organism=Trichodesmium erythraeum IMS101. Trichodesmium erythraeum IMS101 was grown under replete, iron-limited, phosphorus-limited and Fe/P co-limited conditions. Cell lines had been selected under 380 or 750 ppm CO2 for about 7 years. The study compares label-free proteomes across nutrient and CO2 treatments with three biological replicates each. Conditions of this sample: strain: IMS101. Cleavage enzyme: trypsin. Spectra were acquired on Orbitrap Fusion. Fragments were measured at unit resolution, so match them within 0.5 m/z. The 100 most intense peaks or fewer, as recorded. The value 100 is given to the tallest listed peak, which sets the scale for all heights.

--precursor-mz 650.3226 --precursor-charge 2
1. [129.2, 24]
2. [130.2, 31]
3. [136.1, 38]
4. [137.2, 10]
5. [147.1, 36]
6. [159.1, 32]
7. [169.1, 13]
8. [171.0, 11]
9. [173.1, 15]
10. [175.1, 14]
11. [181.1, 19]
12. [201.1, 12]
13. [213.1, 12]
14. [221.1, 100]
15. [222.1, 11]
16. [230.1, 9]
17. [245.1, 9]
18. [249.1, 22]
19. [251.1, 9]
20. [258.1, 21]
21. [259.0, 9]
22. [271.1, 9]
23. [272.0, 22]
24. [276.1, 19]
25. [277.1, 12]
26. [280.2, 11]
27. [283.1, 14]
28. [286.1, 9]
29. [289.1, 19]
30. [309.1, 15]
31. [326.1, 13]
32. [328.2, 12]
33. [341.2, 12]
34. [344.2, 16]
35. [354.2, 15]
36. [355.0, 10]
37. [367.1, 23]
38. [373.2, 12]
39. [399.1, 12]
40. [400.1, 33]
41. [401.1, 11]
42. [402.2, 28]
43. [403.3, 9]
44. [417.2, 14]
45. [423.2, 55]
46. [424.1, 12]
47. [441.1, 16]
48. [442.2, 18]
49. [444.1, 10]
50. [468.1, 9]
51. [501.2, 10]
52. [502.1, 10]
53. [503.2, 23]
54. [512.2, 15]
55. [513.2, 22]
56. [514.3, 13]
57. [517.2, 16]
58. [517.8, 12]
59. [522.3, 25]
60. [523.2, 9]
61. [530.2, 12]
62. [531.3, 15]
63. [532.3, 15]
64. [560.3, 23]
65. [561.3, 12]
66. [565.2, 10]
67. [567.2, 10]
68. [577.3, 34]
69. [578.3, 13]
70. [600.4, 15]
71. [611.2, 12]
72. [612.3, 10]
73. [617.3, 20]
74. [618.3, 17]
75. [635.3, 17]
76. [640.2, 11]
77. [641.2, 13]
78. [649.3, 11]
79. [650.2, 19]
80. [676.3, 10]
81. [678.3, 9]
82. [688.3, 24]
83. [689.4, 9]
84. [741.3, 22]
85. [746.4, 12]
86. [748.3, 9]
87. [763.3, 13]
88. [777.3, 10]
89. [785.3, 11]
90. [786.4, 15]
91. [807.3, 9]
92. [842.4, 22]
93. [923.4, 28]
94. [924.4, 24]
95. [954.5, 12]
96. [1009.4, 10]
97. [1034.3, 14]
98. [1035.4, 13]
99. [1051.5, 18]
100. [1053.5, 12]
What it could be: {"TFQC[+57.0215]QLVFEK": "very strong, 99%"}
Molecular formula: C59H90N14O17S; Theoretical neutral mass: 1298.6329 Da; Backbone bonds with an ion: 8 of 9; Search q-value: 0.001; Protein: Ribulose 1,5-bisphosphate carboxylase small subunit (Tery_1574, Q115H0); Protein's organism: Trichodesmium erythraeum; Order taken from the database: T1-F2
Annotated peaks: 147.1 is y1, 221.1 is a2, 249.1 is b2, 258.1 is y2-H2O, 276.1 is y2, 423.2 is y3, 424.1 is y3 M+1, 522.3 is y4, 523.2 is y4 M+1, 635.3 is y5, 641.2 is prec-H2O++, 746.4 is y6-NH3, 763.3 is y6, 923.4 is y7, 1051.5 is y8